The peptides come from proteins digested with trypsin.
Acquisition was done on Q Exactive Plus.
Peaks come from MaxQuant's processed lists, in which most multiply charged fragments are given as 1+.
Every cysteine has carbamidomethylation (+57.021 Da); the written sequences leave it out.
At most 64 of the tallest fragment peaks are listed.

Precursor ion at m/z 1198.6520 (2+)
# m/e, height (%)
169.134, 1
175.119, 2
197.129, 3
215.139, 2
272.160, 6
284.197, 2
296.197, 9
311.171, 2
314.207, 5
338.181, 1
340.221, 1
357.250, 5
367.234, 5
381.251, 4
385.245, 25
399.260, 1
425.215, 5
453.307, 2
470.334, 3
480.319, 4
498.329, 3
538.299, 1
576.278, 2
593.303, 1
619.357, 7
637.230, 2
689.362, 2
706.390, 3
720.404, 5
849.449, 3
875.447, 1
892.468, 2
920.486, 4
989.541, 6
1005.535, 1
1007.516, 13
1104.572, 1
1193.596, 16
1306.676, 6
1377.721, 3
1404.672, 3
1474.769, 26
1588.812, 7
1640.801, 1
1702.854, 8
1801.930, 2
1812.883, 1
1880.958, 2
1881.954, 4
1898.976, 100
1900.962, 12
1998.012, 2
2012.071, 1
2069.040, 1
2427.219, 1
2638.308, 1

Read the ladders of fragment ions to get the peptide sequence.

Precursor m/z 1198.6520, charge 2+, neutral mass 2395.289 Da.

y series | from C-terminus | start H2O + H+ (19.018):
y1 175.119: +156.101 = R
y2 338.181: +163.062 = Y
y ion 619.357: +281.176 = a gap, not read here
y ion 720.404: +101.047 = T
y ion 849.449: +129.045 = E
y ion 920.486: +71.037 = A
y ion 1007.516: +87.030 = S
y ion 1193.596: +186.080 = W
y ion 1306.676: +113.080 = L/I
y ion 1377.721: +71.045 = A
y ion 1474.769: +97.048 = P
y ion 1588.812: +114.043 = N
y ion 1702.854: +114.042 = N
y ion 1801.930: +99.076 = V
y ion 1898.976: +97.046 = P
y ion 2012.071: +113.095 = L/I
Delta (MH+ - last y): 384.23 = a gap, not read here

The b ladder begins at 1.007 (a proton) and is read from the N-terminus:
b2 215.139: +214.132 = a gap that fits L/I + T (order open)
b3 314.207: +99.068 = V
b4 385.245: +71.038 = A
b5 498.329: +113.084 = L/I

That gives {214.132}VALPVNNPALWSAET{281.176}YR; these steps do not settle the rest. Read L as L or I.

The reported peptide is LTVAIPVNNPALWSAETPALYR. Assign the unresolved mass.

214.132: LT, 214.132 by calculation
281.176: PAL, 281.174 by calculation
Peptide mass: 2395.290 Da (calculated).

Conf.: high, 99%
Interpreted peaks: 175.119 = y1, 197.129 = b2-18, 215.139 = b2, 272.160 = TVA internal, 284.197 = VAI internal, 296.197 = b3-18, 311.171 = PVN internal, 314.207 = b3, 338.181 = y2, 357.250 = a4, 367.234 = b4-18, 381.251 = VAIP internal, 385.245 = b4, 425.215 = PVNN internal, 470.334 = a5, 480.319 = b5-18, 498.329 = b5, 593.303 = PVNNPA internal, 619.357 = y5, 689.362 = y12(2+), 720.404 = y6, 849.449 = y7, 892.468 = y16-18(2+), 920.486 = y8, 1007.516 = y9, 1193.596 = y10, 1306.676 = y11, 1377.721 = y12, 1474.769 = y13, 1588.812 = y14, 1702.854 = y15, 1801.930 = y16, 1880.958 = y17-18, 1881.954 = y17-17, 1898.976 = y17, 2012.071 = y18